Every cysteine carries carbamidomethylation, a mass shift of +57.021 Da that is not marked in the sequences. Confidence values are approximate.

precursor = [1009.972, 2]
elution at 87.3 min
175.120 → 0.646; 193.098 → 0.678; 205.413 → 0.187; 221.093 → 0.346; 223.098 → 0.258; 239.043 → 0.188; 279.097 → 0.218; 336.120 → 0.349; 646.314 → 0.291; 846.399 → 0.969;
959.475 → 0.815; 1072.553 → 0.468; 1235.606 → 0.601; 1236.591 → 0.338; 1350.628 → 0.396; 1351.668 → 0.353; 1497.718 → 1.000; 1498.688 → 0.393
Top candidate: GYDSVFDYLLAEQEVDR 99%
PTMs: none
Intensity explained: 80%
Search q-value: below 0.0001
Order not fixed by the main ion series: G1-Y2, S4-V5, A11-E12, Q13-D16
Explained peaks:
175.120 → 0.646 y1; 193.098 → 0.678 a2; 205.413 → 0.187 unknown; 221.093 → 0.346 b2; 223.098 → 0.258 unknown; 239.043 → 0.188 unknown; 279.097 → 0.218 int(YD); 336.120 → 0.349 b3; 646.314 → 0.291 y5; 846.399 → 0.969 y7;
959.475 → 0.815 y8; 1072.553 → 0.468 y9; 1235.606 → 0.601 y10; 1236.591 → 0.338 unknown; 1350.628 → 0.396 y11; 1351.668 → 0.353 unknown; 1497.718 → 1.000 y12; 1498.688 → 0.393 unknown

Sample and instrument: Species listed for the study: Streptococcus pneumoniae TIGR4 and Streptococcus pneumoniae D39. Sample conditions: strain: TIGR4; genotype: wild type; material: cell lysate; extract: size-exclusion fractions 4-5, >10 kDa, SDS-PAGE band. Digest: trypsin. MS/MS acquired on Q Exactive HF.